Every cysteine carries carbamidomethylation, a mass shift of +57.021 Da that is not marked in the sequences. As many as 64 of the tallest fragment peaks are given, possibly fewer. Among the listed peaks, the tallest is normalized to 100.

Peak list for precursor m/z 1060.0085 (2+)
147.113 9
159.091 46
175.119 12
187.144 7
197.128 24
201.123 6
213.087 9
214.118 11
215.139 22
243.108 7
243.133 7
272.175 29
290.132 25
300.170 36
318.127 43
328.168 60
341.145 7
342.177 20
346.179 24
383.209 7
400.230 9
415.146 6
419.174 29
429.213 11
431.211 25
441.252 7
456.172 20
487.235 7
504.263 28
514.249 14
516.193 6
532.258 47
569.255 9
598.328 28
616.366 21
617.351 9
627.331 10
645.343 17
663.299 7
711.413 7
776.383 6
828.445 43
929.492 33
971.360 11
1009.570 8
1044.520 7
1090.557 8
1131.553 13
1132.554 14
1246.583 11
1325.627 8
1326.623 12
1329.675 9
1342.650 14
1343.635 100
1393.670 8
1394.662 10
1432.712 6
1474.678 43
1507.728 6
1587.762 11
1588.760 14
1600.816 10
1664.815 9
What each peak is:
147.11 → y(1)
616.37 → y(5)
828.45 → y(7)
929.49 → y(8)
1044.52 → y(9)
1131.55 → y(10)
1246.58 → y(11)
1343.64 → y(12)
1474.68 → y(13)
1587.76 → y(14)
215.14 → b(2)
346.18 → b(3)
532.26 → b(4)
645.34 → b(5)
776.38 → b(6)
1325.63 → y(12)-H2O
197.13 → b(2)-H2O
328.17 → b(3)-H2O
514.25 → b(4)-H2O
627.33 → b(5)-H2O
187.14 → a(2)
504.26 → a(4)
617.35 → a(5)
213.09 → int(PN(+0.98))
272.18 → int(WI-CO)
290.13 → int(MW-CO)
300.17 → int(WI)
318.13 → int(MW)
341.15 → int(PDQ)
415.15 → int(PN(+0.98)SD)
419.17 → int(TMW)
431.21 → int(MWI)
456.17 → int(PDQD)
516.19 → int(PN(+0.98)SDT)
569.26 → int(PDQDL)
159.09 → immonium W
1132.55 → y(10) M+1
1326.62 → y(12)-H2O M+1
1588.76 → y(14) M+1
Suggested sequence: LTMWIMPN(+0.98)SDTPDQDLLK, 98%
Calculated mass: 2118.0013 Da; Precursor mass error: +0.5 ppm; Intensity explained: 78%; Bonds covered: 12 of 17; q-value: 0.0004; Taxon: Acetivibrio thermocellus; Observed mass: 2118.002 Da

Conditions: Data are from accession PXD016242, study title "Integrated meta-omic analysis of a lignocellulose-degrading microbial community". Sample details: organism: SEM1b microbial consortium (Ruminiclostridium thermocellum, Coprothermobacter proteolyticus, Methanothermobacter thermautotrophicus and others); material: cells from culture; medium: spruce cellulose medium; time: 13 h. Proteolytic enzyme: trypsin. The peptide ions were fragmented by HCD; the mass spectrometer was Q Exactive.